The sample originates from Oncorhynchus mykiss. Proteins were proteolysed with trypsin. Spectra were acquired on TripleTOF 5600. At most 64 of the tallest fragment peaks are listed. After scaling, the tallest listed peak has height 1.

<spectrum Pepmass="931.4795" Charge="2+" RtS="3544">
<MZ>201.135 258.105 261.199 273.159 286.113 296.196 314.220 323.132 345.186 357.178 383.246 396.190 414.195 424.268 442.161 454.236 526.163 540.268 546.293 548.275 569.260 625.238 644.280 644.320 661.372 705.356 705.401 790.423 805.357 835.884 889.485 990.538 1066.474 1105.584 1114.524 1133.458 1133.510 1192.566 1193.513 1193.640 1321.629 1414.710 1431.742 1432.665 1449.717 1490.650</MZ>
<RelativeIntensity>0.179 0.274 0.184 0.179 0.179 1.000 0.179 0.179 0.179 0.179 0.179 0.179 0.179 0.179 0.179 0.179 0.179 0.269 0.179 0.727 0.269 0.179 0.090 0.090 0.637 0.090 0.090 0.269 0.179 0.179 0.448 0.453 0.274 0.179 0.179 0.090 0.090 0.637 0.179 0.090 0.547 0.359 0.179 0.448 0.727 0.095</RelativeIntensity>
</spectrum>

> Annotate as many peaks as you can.
296.196 → b3-H2O
357.178 → int VQE
548.275 → y5
661.372 → y6
790.423 → y7
889.485 → y8
990.538 → y9
1192.566 → y11
1321.629 → y12
1432.665 → y13-NH3
1449.717 → y13

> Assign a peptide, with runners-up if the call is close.
  ITVVQESDTVELC(+57.02)GALK 99%

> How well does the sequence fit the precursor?
m/z calculated: 931.4824. Resulting error: -3.1 ppm.

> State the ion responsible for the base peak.
The peak at m/z 296.196 is assigned to b3-H2O, which represents the first 3 residues (ITV), charge 1+ after loss of water.